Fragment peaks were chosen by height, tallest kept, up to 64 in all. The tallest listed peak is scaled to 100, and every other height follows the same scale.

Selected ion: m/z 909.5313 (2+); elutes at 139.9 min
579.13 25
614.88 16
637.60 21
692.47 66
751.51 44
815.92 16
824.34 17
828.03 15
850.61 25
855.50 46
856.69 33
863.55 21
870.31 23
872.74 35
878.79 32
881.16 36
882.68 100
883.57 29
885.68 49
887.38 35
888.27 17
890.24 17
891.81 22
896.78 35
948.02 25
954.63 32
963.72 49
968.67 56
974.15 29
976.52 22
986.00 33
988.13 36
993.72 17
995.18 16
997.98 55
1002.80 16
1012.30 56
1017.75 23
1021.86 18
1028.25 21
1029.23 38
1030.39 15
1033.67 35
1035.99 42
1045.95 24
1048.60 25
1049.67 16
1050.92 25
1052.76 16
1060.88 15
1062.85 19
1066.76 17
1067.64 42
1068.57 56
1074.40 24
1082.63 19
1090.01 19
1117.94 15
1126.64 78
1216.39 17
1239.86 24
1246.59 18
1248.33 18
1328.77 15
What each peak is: 751.51 is y4, 850.61 is y5, 963.72 is y6, 1126.64 is y7, 1239.86 is y8, 692.47 is b4, 855.50 is b5, 968.67 is b6, 1067.64 is b7, 1328.77 is b9, 856.69 is b5 13C
Peptide: [+229.1629]-TTFLYLVNFNK[+229.1629] (prob. 99%)
Calculated monoisotopic mass: 1817.0493 Da
Backbone bonds with an ion: 6 of 10
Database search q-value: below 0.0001
Source protein: Cell surface hyaluronidase CEMIP2 (CEMIP2, Q9UHN6)
Species: Homo sapiens
Precursor neutral mass: 1817.048 Da

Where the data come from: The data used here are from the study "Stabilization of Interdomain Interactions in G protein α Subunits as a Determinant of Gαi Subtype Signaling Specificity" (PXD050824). Taxonomy: Homo sapiens. Protease for the digest: trypsin. Fragment spectra were generated by CID and measured on Orbitrap Fusion. Fragment masses are of low resolution, good to about 0.5 m/z.